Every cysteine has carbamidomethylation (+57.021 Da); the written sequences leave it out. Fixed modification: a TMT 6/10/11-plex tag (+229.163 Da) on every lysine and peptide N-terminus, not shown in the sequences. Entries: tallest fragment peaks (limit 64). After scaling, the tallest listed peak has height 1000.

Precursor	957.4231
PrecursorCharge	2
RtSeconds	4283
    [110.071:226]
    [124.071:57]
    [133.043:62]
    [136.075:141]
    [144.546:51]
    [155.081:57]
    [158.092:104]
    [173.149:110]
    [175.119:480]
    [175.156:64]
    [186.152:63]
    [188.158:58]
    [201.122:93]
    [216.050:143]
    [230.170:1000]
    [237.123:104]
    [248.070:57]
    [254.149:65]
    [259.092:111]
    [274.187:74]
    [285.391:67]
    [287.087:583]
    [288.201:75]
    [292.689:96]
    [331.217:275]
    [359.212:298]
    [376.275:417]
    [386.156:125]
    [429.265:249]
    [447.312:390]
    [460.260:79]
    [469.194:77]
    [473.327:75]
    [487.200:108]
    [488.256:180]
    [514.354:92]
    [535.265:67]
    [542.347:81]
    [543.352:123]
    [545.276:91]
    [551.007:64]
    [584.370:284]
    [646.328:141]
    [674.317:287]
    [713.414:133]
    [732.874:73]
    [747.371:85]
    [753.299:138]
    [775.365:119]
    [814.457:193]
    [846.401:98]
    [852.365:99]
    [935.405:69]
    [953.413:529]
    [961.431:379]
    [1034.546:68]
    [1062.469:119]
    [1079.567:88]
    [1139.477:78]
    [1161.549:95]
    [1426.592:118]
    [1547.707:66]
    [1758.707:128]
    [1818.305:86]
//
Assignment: unidentified
Precursor neutral mass: 1912.832 Da

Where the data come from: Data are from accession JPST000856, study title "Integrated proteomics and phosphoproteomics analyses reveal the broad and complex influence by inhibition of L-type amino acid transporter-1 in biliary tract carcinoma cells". The sample material stems from Homo sapiens. Recorded for this sample: strain: HuCCT1; material: biliary tract cancer cells; extract: whole proteome. Proteolysis was carried out with trypsin. The instrument used was Q Exactive.